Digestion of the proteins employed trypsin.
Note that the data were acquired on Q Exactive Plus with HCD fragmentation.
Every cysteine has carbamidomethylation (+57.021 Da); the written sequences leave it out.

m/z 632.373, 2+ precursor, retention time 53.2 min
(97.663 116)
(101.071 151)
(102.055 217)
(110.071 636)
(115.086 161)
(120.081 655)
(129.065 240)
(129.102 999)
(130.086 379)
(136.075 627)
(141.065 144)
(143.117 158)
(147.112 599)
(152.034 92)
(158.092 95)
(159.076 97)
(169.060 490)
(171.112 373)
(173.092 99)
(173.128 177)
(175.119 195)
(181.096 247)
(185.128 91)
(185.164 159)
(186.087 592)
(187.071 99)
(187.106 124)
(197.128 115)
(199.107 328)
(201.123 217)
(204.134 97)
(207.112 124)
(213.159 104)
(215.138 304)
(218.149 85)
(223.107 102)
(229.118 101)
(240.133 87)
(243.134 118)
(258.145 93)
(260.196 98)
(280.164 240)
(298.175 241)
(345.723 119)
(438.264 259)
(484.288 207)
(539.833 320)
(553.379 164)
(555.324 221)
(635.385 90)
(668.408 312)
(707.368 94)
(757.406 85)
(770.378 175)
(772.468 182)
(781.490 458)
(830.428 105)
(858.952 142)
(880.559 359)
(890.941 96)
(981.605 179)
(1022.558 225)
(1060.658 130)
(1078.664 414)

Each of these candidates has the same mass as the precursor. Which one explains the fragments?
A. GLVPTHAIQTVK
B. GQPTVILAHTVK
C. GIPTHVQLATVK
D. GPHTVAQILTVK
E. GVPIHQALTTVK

Option B, GQPTVILAHTVK.

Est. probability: 99%
Explained peaks:
- y1-H2O, 129.102
- H immonium, 110.071
- y1, 147.112
- b2, 186.087
- b2-NH3, 169.060
- y7, 781.490
- y10, 1078.664
- y1-NH3, 130.086
- y8, 880.559
- y10^2, 539.833
- y6, 668.408
- internal PTV, 298.175
- internal PTV-H2O, 280.164
- y5, 555.324
- y4, 484.288
- y9, 981.605
- Q immonium, 101.071
- y10-H2O, 1060.658
- a2, 158.092